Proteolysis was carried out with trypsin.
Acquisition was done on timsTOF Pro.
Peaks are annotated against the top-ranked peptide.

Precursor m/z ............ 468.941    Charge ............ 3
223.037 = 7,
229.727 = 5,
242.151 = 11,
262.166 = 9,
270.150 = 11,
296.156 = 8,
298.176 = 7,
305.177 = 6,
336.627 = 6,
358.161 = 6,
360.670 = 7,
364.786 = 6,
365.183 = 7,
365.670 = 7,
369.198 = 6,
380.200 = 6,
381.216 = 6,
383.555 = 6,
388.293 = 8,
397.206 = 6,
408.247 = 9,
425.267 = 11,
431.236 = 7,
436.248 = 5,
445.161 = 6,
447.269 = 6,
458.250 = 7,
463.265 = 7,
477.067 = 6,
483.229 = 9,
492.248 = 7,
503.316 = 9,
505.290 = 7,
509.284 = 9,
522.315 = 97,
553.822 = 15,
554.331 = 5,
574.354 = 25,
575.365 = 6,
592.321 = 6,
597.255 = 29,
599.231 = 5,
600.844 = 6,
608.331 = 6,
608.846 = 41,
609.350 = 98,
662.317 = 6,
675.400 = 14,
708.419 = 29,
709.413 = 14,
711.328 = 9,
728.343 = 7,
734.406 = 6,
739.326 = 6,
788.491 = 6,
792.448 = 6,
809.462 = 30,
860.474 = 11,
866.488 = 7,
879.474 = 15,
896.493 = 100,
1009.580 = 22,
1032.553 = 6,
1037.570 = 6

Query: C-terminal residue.
That is arginine (R).

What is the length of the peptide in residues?
Residues: 13.

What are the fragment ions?
425.267	y3
522.315	y4
609.350	y5
305.177	y5++
708.419	y6
809.462	y7
896.493	y8
1009.580	y9
505.290	y9++
553.822	y10++
592.321	y5-NH3
792.448	y7-NH3
879.474	y8-NH3
608.846	y11-H2O++
463.265	precursor-NH3+++
242.151	internal LQ
298.176	internal PIS

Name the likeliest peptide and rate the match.
GLQPISTVSPLHR
Match probability: 99%

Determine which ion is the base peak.
Identity of m/z 896.493: y8 - the last 8 residues (STVSPLHR), charge 1+.

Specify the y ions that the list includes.
y3, y4, y5, y6, y7, y8, y9 and y10.

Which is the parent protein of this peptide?
Protein mono-ADP-ribosyltransferase PARP4 (PARP4, Q9UKK3), residues 1705 to 1717.

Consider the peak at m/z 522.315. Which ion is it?
m/z 522.315 is identified as y4, representing the last 4 residues (PLHR), charge 1+.